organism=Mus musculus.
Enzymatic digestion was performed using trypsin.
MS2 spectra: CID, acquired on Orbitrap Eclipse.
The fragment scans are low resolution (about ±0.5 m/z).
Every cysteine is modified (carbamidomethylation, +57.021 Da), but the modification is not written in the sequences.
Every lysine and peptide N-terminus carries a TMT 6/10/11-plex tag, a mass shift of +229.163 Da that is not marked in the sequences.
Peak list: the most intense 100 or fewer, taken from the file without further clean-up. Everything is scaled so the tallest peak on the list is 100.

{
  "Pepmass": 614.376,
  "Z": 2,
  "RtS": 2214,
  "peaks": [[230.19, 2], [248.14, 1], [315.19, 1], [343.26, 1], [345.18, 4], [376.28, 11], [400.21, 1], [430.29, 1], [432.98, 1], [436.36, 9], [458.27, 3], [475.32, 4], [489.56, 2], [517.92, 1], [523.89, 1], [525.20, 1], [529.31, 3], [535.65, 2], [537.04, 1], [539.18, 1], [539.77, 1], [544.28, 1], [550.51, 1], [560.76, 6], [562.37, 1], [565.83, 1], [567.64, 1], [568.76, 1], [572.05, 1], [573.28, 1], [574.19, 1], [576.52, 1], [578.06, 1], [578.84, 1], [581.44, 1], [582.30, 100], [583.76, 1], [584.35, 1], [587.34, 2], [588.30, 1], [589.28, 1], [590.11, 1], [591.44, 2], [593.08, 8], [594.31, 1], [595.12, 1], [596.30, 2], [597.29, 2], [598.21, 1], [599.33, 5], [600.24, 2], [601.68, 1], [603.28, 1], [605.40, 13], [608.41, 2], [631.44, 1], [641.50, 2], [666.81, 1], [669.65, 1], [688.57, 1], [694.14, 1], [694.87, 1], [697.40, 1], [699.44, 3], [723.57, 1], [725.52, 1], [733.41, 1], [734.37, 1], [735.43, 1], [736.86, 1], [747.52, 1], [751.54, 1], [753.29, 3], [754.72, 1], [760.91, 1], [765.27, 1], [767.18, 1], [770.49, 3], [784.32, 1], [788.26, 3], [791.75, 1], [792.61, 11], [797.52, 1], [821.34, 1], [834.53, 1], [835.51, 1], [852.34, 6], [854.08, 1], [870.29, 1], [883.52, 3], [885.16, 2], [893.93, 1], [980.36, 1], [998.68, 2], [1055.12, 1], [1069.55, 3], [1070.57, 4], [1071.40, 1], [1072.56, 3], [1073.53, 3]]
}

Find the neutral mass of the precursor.
Evaluating 2 × (m/z − 1.00728) gives 1226.737 Da.

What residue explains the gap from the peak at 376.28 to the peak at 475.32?
Here the gap is 99.04, a match for valine (V) with its residue mass of 99.07.

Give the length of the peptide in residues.
Peptide length = 7 residues.

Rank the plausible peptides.
DIASHVK
ID confidence: 98%
Close rivals: -

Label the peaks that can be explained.
prec-18^2 605.40
y1 376.28
b6 852.34
b4-17 599.33
b1 345.18
y2 475.32
y4 699.44
b3 529.31
y5 770.49
y6 883.52
b4-17 isotope 600.24

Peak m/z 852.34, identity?
The peak at m/z 852.34 is assigned to b6, which represents the first 6 residues (DIASHV), charge 1+.

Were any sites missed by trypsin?
The peptide contains none.

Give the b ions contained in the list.
b1, b3 and b6.

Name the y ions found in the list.
y1, y2, y4, y5 and y6.